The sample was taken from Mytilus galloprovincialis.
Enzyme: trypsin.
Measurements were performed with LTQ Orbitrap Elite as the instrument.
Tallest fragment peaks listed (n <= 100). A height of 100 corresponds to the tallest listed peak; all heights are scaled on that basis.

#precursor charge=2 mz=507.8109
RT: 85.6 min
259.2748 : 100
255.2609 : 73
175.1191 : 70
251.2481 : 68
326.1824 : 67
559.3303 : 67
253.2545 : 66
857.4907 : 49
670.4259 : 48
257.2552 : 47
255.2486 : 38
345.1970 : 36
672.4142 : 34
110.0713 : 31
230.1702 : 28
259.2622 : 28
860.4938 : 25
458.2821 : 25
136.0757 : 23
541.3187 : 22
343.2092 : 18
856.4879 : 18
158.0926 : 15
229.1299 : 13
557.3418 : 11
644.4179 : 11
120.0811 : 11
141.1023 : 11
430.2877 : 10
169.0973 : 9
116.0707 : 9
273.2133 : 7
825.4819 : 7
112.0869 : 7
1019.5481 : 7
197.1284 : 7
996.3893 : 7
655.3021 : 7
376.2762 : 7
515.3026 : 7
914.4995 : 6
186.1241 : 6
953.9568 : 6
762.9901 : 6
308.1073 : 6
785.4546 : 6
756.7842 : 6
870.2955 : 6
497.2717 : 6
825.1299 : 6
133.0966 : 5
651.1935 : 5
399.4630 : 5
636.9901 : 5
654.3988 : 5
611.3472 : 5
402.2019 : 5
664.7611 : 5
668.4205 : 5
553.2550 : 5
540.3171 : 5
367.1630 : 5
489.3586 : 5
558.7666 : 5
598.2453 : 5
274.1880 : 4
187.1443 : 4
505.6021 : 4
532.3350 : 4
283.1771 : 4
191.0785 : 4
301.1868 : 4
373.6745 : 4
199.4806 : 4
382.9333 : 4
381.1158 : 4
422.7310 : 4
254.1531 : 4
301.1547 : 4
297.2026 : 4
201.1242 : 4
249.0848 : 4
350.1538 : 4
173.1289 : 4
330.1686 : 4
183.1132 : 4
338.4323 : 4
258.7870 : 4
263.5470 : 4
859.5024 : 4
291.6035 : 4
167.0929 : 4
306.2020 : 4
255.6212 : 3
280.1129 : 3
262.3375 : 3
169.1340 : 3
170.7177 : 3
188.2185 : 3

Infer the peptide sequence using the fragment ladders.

The precursor sits at m/z 507.8109 with charge 2+, so the neutral mass is 1013.607 Da.

We read the y series from the C-terminus, starting from water plus a proton (19.018):
y1 175.1191: +156.1013 = R
y3 343.2092: +168.0901 = a mass that would fit A + P
y5 557.3418: +214.1326 = a mass that would fit L/I + T
y6 670.4259: +113.0841 = L/I
What is left from the last y ion to MH+: 344.19 = D with the terminal +229.16

The b series goes from the N-terminus, and its starting value is a proton (1.007):
b1 345.1970: +344.1897 = D with the terminal +229.16
b2 458.2821: +113.0851 = L/I
b3 559.3303: +101.0482 = T
b4 672.4142: +113.0839 = L/I
Spacing between the final b ion and MH+ minus water: 324.19 = a gap, left open

So far the sequence reads (+229.16)-DLTL[168.0901 Da]R, with masses in place of the unread parts. Any L could be I.

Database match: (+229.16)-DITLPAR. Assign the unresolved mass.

PA accounts for the 168.0901 gap (calc. 168.090).
Whole peptide: calculated 1013.607 Da, measured 1013.607.

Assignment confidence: fairly confident, 90%
Ions assigned:
| m/z | ion |
|---|---|
| 112.09 | imm R-17 |
| 158.09 | y_1-17 |
| 175.12 | y_1 |
| 229.13 | y_2-17 |
| 230.17 | whole tag |
| 326.18 | y_3-17 |
| 343.21 | y_3 |
| 345.20 | b_1 |
| 430.29 | a_2 |
| 458.28 | b_2 |
| 540.32 | y_5-17 |
| 541.32 | b_3-18 |
| 557.34 | y_5 |
| 559.33 | b_3 |
| 644.42 | a_4 |
| 654.40 | b_4-18 |
| 670.43 | y_6 |
| 672.41 | b_4 |